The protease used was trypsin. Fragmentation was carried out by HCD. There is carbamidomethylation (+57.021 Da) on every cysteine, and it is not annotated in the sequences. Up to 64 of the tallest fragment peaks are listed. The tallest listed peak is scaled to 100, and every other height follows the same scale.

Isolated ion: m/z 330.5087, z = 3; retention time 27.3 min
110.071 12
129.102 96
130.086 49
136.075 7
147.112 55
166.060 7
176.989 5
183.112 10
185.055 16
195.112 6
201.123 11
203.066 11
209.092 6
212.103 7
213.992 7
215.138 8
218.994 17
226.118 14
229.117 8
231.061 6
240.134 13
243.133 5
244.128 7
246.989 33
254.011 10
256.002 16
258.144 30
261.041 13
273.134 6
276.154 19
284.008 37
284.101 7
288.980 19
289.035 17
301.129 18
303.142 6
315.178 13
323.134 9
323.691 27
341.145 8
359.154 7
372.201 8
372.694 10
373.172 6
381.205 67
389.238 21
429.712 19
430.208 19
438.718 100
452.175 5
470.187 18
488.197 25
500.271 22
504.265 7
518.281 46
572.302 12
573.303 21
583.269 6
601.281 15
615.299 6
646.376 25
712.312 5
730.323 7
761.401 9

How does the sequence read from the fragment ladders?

The precursor, m/z 330.5087 with charge state 3+, has neutral mass 988.504 Da.

y ions in order from the C-terminus, measured from water plus a proton (19.018):
y1 147.112: +128.094 = K
y2 276.154: +129.042 = E
y3 389.238: +113.084 = L/I
y4 518.281: +129.043 = E
y5 646.376: +128.095 = K
y6 761.401: +115.025 = D
The last y ion falls 228.11 short of MH+, which corresponds to a gap that could be D + L/I, or E + V, or M + P

b series, read from the N-terminus, starting from a proton (1.007):
b2 229.117: +228.110 = a gap that could be D + L/I, or E + V, or M + P
b 601.281: +372.164 = maybe W + W
End of the b ladder to MH+ - H2O: 370.22 = a stretch that the mass alone does not identify

Reading, N- to C-terminus: <228.110>DKELEK (unresolved stretches are given as masses). Read L as L or I.

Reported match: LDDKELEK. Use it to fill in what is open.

228.110 Da is LD, whose residues add up to 228.111.
The whole peptide comes to 988.508 Da, against 988.504 measured.

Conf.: confident
Labelled peaks: y1+ at 147.112, y2+ at 276.154, y3+ at 389.238, y4+ at 518.281, y5+ at 646.376, y5++ at 323.691, y6+ at 761.401, y6++ at 381.205, y7++ at 438.718, b2+ at 229.117, b5+ at 601.281, y1-H2O+ at 129.102, y1-NH3+ at 130.086, y2-H2O+ at 258.144, y4-H2O+ at 500.271, y5-NH3++ at 315.178, y6-H2O++ at 372.201, y6-NH3++ at 372.694, y7-H2O++ at 429.712, y7-NH3++ at 430.208, b5-H2O+ at 583.269, a2+ at 201.123, int. DD-CO at 203.066, int. EL-CO at 215.138, int. DD at 231.061, int. EL at 243.133, int. DK at 244.128, int. DDK at 359.154, int. DKE at 373.172, int. DDKE at 488.197